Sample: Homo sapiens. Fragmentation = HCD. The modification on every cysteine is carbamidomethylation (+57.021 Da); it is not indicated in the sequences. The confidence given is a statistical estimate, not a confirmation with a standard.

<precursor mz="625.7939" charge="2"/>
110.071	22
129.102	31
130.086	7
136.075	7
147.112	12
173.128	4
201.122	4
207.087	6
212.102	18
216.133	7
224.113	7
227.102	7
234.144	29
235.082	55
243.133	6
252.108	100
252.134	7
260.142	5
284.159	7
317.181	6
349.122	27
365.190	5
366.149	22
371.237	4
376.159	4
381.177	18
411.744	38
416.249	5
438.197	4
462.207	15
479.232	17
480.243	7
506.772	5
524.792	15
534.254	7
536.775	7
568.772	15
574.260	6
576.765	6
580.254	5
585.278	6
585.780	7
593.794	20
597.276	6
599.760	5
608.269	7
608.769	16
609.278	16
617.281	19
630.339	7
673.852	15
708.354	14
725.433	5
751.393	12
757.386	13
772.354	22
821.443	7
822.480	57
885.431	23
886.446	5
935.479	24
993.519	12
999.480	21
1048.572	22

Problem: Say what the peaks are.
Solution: y1 +K = 147.11 | y2 +S = 234.14 | y3 +M[+15.9949] = 381.18 | y4 +V = 480.24 | y6 +YE = 772.35 | y7 +L = 885.43 | y8 +N = 999.48 | y9²⁺ +H = 568.77 | b2 +NH = 252.11 | b3 +N = 366.15 | b4 +L = 479.23 | y1-H2O = 129.10 | y1-NH3 = 130.09 | y2-H2O = 216.13 | y3-CH4SO = 317.18 | y4-CH4SO = 416.25 | y6-CH4SO = 708.35 | y8-CH4SO = 935.48 | y9-CH4SO²⁺ = 536.78 | b2-NH3 = 235.08 | b3-NH3 = 349.12 | b4-NH3 = 462.21 | a2 = 224.11 | parent-CH4SO²⁺ = 593.79 | parent-NH3²⁺ = 617.28 | HNL internal = 365.19 | imm. H = 110.07 | imm. Y = 136.08

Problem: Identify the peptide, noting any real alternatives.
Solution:
- NHNLYEVM[+15.9949]SK, 0.99

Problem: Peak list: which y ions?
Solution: y1, y2, y3, y4, y6, y7, y8 and y9.

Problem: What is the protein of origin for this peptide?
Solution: Bridging integrator 2 (BIN2, Q9UBW5), residues 228 to 237.

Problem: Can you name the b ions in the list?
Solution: b2, b3 and b4.